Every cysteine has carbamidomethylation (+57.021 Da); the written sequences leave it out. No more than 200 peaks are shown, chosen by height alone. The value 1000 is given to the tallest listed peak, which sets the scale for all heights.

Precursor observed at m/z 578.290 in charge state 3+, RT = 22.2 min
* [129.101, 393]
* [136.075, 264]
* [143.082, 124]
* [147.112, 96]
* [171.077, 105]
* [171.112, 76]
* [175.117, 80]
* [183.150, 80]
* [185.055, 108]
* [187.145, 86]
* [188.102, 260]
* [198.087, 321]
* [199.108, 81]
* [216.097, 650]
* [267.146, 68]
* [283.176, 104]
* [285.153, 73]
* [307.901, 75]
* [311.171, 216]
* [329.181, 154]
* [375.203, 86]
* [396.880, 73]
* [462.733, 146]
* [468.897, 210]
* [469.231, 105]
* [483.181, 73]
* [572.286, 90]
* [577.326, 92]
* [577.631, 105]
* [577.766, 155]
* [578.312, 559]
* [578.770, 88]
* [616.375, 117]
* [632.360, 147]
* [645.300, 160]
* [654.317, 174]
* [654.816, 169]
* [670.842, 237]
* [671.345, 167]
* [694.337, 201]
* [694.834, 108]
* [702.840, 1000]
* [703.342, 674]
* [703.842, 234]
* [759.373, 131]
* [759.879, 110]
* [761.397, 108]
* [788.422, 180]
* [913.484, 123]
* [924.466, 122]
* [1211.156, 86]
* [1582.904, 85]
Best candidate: NTLPTGDM(+15.99)VGDKLNNK (highly likely)
Molecular formula: C71H121N21O27S; Calculated mass: 1731.8461 Da; Share of listed intensity explained: 59%; Source protein: Serine/threonine-protein kinase RIO3 (riok-3, P34649); Location: 182-197; Observed mass: 1731.848 Da; Residues whose order the peaks leave open: N1-T2, T5-V9, G10-D11, K12-L13
Fragment annotation:
  147.11 y1
  188.10 y3²⁺
  616.38 y5
  788.42 y7
  654.32 y12²⁺
  702.84 y13²⁺
  468.90 y13³⁺
  216.10 b2
  329.18 b3
  129.10 y1-H2O
  670.84 y13-CH4SO²⁺
  198.09 b2-H2O
  311.17 b3-H2O
  572.29 prec-H2O³⁺
  171.11 PT-CO internal
  199.11 PT internal
  469.23 y13³⁺+i
  654.82 y12²⁺+i
  671.35 y13-CH4SO²⁺+i
  703.34 y13²⁺+i
  703.84 y13²⁺+2i

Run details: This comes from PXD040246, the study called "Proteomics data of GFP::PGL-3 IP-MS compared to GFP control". The sample was taken from Caenorhabditis elegans. Immunoprecipitation-mass spectrometry was used to identify protein components of PGL granules in heat-stressed Caenorhabditis elegans embryos. GFP::PGL-3 was pulled down with GFP-Trap beads from extracts of embryos grown at 26 °C and compared with a GFP-only control pull-down. Conditions of this sample: material: embryos; treatment: heat stress (26 °C); extract: GFP-Trap immunoprecipitation. For digestion, trypsin was used. Note that the data were acquired on Orbitrap Exploris 480 with HCD fragmentation.